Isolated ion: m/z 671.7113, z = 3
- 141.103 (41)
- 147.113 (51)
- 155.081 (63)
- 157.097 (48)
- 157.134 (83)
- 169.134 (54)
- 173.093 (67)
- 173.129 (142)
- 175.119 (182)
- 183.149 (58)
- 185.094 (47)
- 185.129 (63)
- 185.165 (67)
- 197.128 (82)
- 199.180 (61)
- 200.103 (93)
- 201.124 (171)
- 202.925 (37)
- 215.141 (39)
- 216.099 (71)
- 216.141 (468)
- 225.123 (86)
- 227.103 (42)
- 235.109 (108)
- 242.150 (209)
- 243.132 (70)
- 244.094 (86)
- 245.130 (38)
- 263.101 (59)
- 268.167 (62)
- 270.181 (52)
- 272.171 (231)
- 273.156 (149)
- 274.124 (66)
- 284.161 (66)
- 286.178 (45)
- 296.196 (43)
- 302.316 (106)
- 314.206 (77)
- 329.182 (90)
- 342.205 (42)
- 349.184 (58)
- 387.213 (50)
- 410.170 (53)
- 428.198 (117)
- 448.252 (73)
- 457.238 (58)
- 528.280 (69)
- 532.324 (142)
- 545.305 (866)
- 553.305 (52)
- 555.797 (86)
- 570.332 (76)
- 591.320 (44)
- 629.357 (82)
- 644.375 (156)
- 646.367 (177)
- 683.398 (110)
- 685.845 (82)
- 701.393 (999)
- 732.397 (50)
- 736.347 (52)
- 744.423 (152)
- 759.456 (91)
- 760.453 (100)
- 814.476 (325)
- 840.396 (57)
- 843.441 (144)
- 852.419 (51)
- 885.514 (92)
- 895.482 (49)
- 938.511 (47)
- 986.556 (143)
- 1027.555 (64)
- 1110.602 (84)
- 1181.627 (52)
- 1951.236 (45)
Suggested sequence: LQSQLLC[+57.0215]LATALGVPVSSR [0.99]
Molecular formula: C87H153N25O27S
Mass error: +1.6 ppm
Cleavages seen: 14 of 18
Source protein: Nucleoporin NSP1-like C-terminal domain-containing protein (QR46_0855, A0A132NYK8)
Ion assignments: y1 at 175.119 | y3 at 349.184 | y4 at 448.252 | y5 at 545.305 | y5++ at 273.156 | y6 at 644.375 | y7 at 701.393 | y8 at 814.476 | y9 at 885.514 | y10 at 986.556 | b2 at 242.150 | b3 at 329.182 | b4 at 457.238 | b5 at 570.332 | b7 at 843.441 | b9 at 1027.555 | y5-NH3 at 528.280 | b2-NH3 at 225.123 | b5-NH3 at 553.305 | b8-H2O at 938.511 | b10-H2O at 1110.602 | b11-H2O at 1181.627 | AT-H2O internal at 155.081 | GV internal at 157.097 | LA-CO internal at 157.134 | VP-CO internal at 169.134 | AT internal at 173.093 | LA internal at 185.129 | VP internal at 197.128 | QS internal at 216.099 | LAT-H2O internal at 268.167 | LGV internal at 270.181 | LC[+57.0215] internal at 274.124 | PVS internal at 284.161 | LAT internal at 286.178 | VPV internal at 296.196

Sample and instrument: Taxonomy: Giardia duodenalis assemblage B. Cleaved with trypsin. MS/MS on Q Exactive HF, fragmentation by HCD.